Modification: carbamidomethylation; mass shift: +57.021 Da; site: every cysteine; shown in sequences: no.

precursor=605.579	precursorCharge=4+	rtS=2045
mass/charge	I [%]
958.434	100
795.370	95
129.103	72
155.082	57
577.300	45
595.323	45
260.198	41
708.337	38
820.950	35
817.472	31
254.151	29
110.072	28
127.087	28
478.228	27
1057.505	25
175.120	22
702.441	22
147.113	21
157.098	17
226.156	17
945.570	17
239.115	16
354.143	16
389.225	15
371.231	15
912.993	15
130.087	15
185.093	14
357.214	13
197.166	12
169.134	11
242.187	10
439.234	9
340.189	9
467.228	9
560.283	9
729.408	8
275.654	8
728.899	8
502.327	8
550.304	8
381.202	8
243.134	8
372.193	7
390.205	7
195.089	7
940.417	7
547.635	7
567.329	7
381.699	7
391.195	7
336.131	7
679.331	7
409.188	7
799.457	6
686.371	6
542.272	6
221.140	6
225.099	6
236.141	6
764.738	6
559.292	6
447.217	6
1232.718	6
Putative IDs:
1. KIDTHPSPSHSSTVKDSLIELK [almost certain]
Modifications: none
Chemical formula: C105H175N29O36
Monoisotopic mass: 2418.2755 Da
Intensity explained: 42%
Source protein: THO complex subunit 2 (THOC2, Q8NI27)
Taxon: Homo sapiens
Stretches of unproven order: K1-I2, T4-H5, P6-S7, P8-S9, H10-S11, S12-V14, S17-L18, I19-E20
Ion assignments: 110.072 = Imm-H, 129.103 = y(1)-H2O, 130.087 = y(1)-NH3, 147.113 = y(1), 242.187 = b(2), 260.198 = y(2), 336.131 = internal DTH-H2O, 340.189 = b(3)-NH3, 354.143 = internal DTH, 357.214 = b(3), 371.231 = y(3)-H2O, 381.202 = b(7)-H2O++, 381.699 = b(7)-NH3++, 390.205 = b(7)++, 467.228 = internal IDTH, 502.327 = y(4), 542.272 = b(10)-NH3++, 547.635 = y(15)+++, 567.329 = a(5), 595.323 = b(5), 679.331 = b(13)-H2O++, 702.441 = y(6), 728.899 = y(13)++, 799.457 = y(7)-H2O, 817.472 = y(7), 820.950 = y(15)++, 912.993 = y(17)++, 945.570 = y(8), 1232.718 = y(11)
Probable co-eluting peptide: GPVYSMVSTDR [z=2] - 155.082 = b(2), 175.120 = y(1), 254.151 = b(3), 391.195 = y(3), 478.228 = y(4), 577.300 = y(5), 708.337 = y(6), 795.370 = y(7), 958.434 = y(8), 1057.505 = y(9)

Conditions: The sample was sourced from Homo sapiens. Protease: trypsin. Fragmentation by HCD.